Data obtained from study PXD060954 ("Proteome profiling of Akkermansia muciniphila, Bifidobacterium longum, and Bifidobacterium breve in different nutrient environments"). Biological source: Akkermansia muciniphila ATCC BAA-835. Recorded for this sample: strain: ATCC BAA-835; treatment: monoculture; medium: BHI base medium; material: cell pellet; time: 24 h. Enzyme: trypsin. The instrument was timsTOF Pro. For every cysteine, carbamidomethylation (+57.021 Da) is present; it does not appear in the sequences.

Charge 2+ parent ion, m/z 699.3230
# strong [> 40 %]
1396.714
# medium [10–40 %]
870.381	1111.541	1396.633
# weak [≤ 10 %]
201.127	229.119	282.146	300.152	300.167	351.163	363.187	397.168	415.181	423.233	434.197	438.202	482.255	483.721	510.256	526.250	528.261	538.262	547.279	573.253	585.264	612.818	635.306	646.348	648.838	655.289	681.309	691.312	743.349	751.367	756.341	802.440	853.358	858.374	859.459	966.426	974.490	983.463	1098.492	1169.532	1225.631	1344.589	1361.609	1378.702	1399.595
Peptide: EVADINTEYSEK - firm
Mods: none | Theoretical neutral mass: 1396.6358 Da | Matched intensity: 28% | Bond coverage: 8 of 11 | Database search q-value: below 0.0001 | Protein: Lipoprotein (Amuc_0081, B2ULD7) | Location: 32-43 | Precursor neutral mass: 1396.631 Da
Annotated peaks: a2 at 201.127, b2 at 229.119, b3-H2O at 282.146, b3 at 300.152, y3 at 363.187, b4-H2O at 397.168, b4 at 415.181, y8-NH3 2+ at 483.721, b5-H2O at 510.256, y4 at 526.250, b5 at 528.261, y10 2+ at 585.264, y5 at 655.289, b7 at 743.349, y6 at 756.341, y7-NH3 at 853.358, y7 at 870.381, y8-NH3 at 966.426, y8 at 983.463, y9 at 1098.492, y10 at 1169.532
Apparently also in the isolation window: TALHDGGVVISGDR/2 at m/z 698.86, with b4 at 423.233, y4 at 434.197, b5 at 538.262, y5 at 547.279, y6 at 646.348, b8 at 751.367, y8 at 802.440, y9 at 859.459, y10 at 974.490, y11 at 1111.541